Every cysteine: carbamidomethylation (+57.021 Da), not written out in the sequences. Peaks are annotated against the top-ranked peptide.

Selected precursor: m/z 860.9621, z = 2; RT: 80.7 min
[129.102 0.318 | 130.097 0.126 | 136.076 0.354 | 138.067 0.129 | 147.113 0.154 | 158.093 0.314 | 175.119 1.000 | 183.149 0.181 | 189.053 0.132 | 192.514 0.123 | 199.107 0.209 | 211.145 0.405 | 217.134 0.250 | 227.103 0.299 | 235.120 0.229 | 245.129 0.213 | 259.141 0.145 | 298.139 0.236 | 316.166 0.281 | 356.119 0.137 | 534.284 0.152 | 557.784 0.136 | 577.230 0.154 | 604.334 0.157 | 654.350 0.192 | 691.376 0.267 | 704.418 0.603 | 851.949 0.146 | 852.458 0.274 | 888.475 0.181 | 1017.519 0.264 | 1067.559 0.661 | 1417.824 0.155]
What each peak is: y1 = 175.12; y6 = 704.42; y9 = 1067.56; y9^2+ = 534.28; y12^2+ = 691.38; b2 = 211.15; b6 = 654.35; b8 = 888.48; b9 = 1017.52; b10^2+ = 557.78; y1-NH3 = 158.09; y2-NH3 = 259.14; a2 = 183.15; prec-H2O^2+ = 851.95; prec-NH3^2+ = 852.46; internal PE-CO = 199.11; internal PF-CO = 217.13; internal PE = 227.10; internal PH = 235.12; internal PF = 245.13; internal PEA = 298.14; internal PFA = 316.17
Leading candidate: LPEASRPHEPFALTR (confident)
Precursor error: +2.3 ppm
Explained intensity: 77%
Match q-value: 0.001
Protein match: Cilia- and flagella-associated protein 61 (CFAP61, A8IF44)
Location: 197-211
Organism: Chlamydomonas reinhardtii
Measured neutral mass: 1719.910 Da
Order not shown by the fragments: L1-P2, A4-R6, P7-H8, F11-T14

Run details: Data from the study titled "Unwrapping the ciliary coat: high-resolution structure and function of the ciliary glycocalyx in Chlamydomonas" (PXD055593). The analysed material came from Chlamydomonas reinhardtii. Peptides were produced with trypsin as the protease. Measured on Q Exactive HF (HCD).